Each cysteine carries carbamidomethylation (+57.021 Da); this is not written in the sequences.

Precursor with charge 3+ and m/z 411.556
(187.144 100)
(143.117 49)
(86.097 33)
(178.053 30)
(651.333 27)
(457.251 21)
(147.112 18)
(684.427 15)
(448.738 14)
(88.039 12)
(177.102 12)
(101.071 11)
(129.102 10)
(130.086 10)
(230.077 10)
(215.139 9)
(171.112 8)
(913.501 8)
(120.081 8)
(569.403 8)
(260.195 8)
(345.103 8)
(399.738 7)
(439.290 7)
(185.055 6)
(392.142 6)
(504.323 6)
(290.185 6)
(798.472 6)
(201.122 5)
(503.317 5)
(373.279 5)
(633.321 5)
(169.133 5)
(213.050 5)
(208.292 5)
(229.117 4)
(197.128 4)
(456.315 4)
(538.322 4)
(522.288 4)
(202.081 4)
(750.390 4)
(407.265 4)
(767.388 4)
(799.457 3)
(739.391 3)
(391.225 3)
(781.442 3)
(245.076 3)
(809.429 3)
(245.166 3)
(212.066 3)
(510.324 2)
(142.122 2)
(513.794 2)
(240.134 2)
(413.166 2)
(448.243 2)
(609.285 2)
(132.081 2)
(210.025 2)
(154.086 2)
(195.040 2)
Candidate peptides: {"SLLWTPSDSVK": "90%"}
Mods: none
Intensity explained: 15%
Species: Amycolatopsis mediterranei
Neutral mass: 1231.646 Da
Peaks accounted for: 147.112 is y1, 448.243 is y4, 201.122 is b2, 129.102 is y1-H2O, 130.086 is y1-NH3, 86.097 is immonium L/I, 88.039 is immonium D

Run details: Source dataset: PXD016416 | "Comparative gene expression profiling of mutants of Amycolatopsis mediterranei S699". Sample: Amycolatopsis mediterranei S699. Sample details: material: cells. Proteolysis: trypsin. Data were collected on Q Exactive.